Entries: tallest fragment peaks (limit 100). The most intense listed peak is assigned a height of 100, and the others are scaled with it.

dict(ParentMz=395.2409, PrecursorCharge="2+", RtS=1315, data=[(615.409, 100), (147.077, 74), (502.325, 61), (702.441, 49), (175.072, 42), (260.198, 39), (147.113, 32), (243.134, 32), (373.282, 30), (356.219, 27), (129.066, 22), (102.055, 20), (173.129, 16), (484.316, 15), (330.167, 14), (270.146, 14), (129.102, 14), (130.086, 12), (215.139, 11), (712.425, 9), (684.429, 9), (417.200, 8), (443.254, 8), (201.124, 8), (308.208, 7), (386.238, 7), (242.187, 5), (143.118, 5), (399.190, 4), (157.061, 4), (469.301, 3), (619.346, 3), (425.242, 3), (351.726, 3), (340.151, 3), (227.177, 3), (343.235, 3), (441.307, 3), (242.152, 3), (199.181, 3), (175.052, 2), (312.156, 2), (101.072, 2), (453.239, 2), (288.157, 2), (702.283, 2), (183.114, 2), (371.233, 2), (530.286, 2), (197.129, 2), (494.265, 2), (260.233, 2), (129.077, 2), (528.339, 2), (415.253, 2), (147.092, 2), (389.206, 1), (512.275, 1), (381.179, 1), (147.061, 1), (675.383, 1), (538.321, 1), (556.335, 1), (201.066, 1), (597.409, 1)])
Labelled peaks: 147.113 [y_1] | 260.198 [y_2] | 373.282 [y_3] | 502.325 [y_4] | 615.409 [y_5] | 308.208 [y_5^2+] | 702.441 [y_6] | 351.726 [y_6^2+] | 175.072 [b_2] | 288.157 [b_3] | 417.200 [b_4] | 530.286 [b_5] | 129.102 [y_1-18] | 130.086 [y_1-17] | 242.187 [y_2-18] | 484.316 [y_4-18] | 684.429 [y_6-18] | 157.061 [b_2-18] | 270.146 [b_3-18] | 399.190 [b_4-18] | 512.275 [b_5-18] | 147.077 [a_2] | 389.206 [a_4] | 386.238 [precursor-18^2+] | 173.129 [int SL-28] | 183.114 [int SL-18] | 199.181 [int IL-28] | 201.124 [int SL] | 215.139 [int LE-28] | 227.177 [int IL] | 243.134 [int LE] | 312.156 [int SLE-18] | 330.167 [int SLE] | 356.219 [int LEI] | 443.254 [int SLEI] | 469.301 [int LEIL] | 102.055 [E immonium]
Rank 1: SSLEILK
Match confidence: 50%
Competing matches: SSIEILK (50%)
These differ only by I and L, which have the same mass.
Neutral mass: 788.467 Da

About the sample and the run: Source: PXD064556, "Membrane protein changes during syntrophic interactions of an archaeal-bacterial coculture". Species in the dataset: Nitratidesulfovibrio vulgaris str. Hildenborough and Methanococcus maripaludis S2. Conditions of this sample: treatment: monoculture; material: whole cells; medium: CCMA medium, anaerobic, 37 °C; time: stationary phase. The protein sample was treated with trypsin for digestion. Run on Orbitrap Exploris 480, fragmented with HCD.